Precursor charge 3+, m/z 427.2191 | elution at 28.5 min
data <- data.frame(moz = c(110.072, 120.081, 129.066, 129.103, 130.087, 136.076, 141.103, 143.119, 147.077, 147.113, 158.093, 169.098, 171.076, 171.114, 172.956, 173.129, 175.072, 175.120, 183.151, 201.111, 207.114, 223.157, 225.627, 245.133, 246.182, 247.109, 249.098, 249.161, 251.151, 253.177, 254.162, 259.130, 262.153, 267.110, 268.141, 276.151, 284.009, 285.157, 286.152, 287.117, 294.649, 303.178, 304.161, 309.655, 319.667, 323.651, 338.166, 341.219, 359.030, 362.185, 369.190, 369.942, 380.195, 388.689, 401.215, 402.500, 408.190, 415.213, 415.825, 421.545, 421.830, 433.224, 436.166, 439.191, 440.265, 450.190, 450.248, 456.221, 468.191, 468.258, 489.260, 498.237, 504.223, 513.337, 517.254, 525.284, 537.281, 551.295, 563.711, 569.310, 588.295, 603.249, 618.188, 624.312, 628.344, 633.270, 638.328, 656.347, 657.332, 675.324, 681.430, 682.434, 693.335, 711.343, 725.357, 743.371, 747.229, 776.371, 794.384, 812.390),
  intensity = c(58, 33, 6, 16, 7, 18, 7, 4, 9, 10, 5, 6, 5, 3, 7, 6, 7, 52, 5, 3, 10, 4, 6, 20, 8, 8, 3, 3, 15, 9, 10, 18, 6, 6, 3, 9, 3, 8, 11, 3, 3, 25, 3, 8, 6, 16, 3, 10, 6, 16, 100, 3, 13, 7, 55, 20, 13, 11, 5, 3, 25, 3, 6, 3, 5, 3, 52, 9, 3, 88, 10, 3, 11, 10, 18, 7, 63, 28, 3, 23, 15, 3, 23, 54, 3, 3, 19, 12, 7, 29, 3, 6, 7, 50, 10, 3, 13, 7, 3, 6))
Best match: RPDVTSSSFQR, firm
Theoretical neutral mass: 1278.6317 Da | Matched intensity: 51% | Taxon: Homo sapiens | Observed mass: 1278.635 Da | Residues whose order the peaks leave open: R1-P2
Fragment matches:
ion	m/z
immonium F	120.081
int. SS-CO	147.077
y1-NH3	158.093
int. SS	175.072
y1	175.120
y3++	225.627
b2	254.162
b5-H2O++	276.151
b5++	285.157
y2-NH3	286.152
y2	303.178
b6-H2O++	319.667
b3	369.190
p-NH3+++	421.545
y3-NH3	433.224
a4	440.265
y3	450.248
b4	468.258
y4	537.281
b5-H2O	551.295
b5	569.310
y5	624.312
a6	628.344
b6-H2O	638.328
b6	656.347
y6-H2O	693.335
y6	711.343
b7-H2O	725.357
b7	743.371
y7-H2O	794.384
y7	812.390

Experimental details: Sample: Homo sapiens. Fragmentation technique: HCD.